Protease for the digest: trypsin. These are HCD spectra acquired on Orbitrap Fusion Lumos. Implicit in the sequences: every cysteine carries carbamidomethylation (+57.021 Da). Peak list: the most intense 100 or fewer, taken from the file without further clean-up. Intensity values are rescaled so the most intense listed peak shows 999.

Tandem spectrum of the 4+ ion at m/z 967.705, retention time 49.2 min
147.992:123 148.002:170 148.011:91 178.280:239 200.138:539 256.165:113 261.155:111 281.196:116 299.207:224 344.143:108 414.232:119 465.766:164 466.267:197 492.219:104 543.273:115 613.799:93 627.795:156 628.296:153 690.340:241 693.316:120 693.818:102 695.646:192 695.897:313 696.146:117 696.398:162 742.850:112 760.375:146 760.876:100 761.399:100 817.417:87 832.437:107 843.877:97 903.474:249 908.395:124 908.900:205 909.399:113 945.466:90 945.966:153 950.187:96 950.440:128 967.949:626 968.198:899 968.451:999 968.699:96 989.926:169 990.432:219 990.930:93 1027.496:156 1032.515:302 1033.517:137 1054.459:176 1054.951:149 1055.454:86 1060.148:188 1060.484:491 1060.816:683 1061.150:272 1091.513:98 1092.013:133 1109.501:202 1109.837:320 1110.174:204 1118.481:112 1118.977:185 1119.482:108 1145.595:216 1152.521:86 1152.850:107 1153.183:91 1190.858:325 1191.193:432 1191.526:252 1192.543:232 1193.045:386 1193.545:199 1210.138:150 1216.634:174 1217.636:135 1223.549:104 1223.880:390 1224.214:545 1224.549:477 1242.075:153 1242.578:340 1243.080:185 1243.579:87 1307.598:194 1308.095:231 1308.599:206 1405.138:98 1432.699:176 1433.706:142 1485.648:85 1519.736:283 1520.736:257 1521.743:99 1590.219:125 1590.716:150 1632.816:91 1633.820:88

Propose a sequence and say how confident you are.
AKVDEFPLCGHMVSDEYEQLSSEALEAARICANK (99%)

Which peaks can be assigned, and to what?
200.138 → b2
261.155 → y2
281.196 → b3-H2O
299.207 → b3
344.143 → internal VDE
414.232 → b4
492.219 → y4
543.273 → b5
627.795 → b11++
628.296 → b11++ isotope
690.340 → b6
693.316 → b12++
693.818 → b12++ isotope
742.850 → b13++
760.375 → y14++
760.876 → y14++ isotope
761.399 → y6
832.437 → y7
843.877 → b15++
903.474 → y8
908.395 → b16++
908.900 → b16++ isotope
909.399 → b16++ 2nd isotope
945.466 → y17++
945.966 → y17++ isotope
989.926 → b17++
990.432 → b17++ isotope
990.930 → b17++ 2nd isotope
1032.515 → y9
1033.517 → y9 isotope
1054.459 → b18++
1060.148 → y28+++
1060.484 → y28+++ isotope
1060.816 → y28+++ 2nd isotope
1061.150 → y28+++ 3rd isotope
1091.513 → y19++
1092.013 → y19++ isotope
1118.481 → b19++
1118.977 → b19++ isotope
1119.482 → b19++ 2nd isotope
1145.595 → y10
1216.634 → y11
1217.636 → y11 isotope
1223.549 → y32+++
1223.880 → y32+++ isotope
1224.214 → y32+++ 2nd isotope
1224.549 → y32+++ 3rd isotope
1242.075 → y22++
1242.578 → y22++ isotope
1243.080 → y22++ 2nd isotope
1243.579 → y22++ 3rd isotope
1307.598 → y23++
1308.095 → y23++ isotope
1308.599 → y23++ 2nd isotope
1432.699 → y13
1433.706 → y13 isotope
1519.736 → y14
1520.736 → y14 isotope
1521.743 → y14 2nd isotope
1632.816 → y15
1633.820 → y15 isotope

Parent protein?
Large ribosomal subunit protein uL16 (RPL10, P27635, Homo sapiens), residues 41 to 74; the same sequence is also encoded elsewhere (other genes: 4).

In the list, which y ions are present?
y2, y4, y6, y7, y8, y9, y10, y11, y13, y14, y15, y17, y19, y22, y23, y28 and y32.

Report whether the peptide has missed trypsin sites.
The peptide has 2, after K2 and R29.

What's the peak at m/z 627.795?
Ion b11++ is the peak at m/z 627.795: the first 11 residues (AKVDEFPLCGH), charge 2+.